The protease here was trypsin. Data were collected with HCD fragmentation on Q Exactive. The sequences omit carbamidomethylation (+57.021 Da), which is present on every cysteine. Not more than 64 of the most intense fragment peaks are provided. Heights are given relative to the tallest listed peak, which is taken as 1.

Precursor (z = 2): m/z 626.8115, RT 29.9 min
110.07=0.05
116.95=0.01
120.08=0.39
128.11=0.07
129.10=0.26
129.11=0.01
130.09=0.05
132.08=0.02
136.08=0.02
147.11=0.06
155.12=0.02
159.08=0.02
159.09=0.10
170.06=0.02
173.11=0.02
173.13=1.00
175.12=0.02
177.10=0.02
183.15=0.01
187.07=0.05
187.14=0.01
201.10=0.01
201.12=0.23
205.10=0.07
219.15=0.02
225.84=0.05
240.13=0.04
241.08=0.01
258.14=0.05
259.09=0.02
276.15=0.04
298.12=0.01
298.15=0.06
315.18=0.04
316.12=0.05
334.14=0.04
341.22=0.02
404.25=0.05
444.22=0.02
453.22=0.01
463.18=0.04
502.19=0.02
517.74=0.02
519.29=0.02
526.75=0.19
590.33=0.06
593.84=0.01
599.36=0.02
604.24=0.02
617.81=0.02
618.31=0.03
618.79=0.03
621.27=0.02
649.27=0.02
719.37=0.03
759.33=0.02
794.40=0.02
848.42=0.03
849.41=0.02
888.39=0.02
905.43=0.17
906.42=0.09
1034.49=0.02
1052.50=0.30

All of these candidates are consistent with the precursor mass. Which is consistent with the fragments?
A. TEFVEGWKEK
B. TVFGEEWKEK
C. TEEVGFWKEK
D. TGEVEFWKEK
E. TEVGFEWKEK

B, that is, TVFGEEWKEK.

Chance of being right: 99%
Labelled peaks: a2 (173.13); F immonium (120.08); y8 (1052.50); y1-H2O (129.10); b2 (201.12); y8²⁺ (526.75); y7 (905.43); W immonium (159.09); internal FG (205.10); y4 (590.33); y1 (147.11); y3 (404.25); internal GE (187.07); internal GEE (316.12); y1-NH3 (130.09); y2-H2O (258.14); y2 (276.15); internal WK (315.18); internal FGE (334.14); internal FGEE (463.18); y6 (848.42); y5 (719.37); internal EE (259.09); internal FG-CO (177.10); precursor-H2O²⁺ (617.81); y8-H2O (1034.49); internal EWK (444.22); internal GE-CO (159.08); internal GEEW (502.19); y8-H2O²⁺ (517.74); internal EE-H2O (241.08); y7²⁺ (453.22)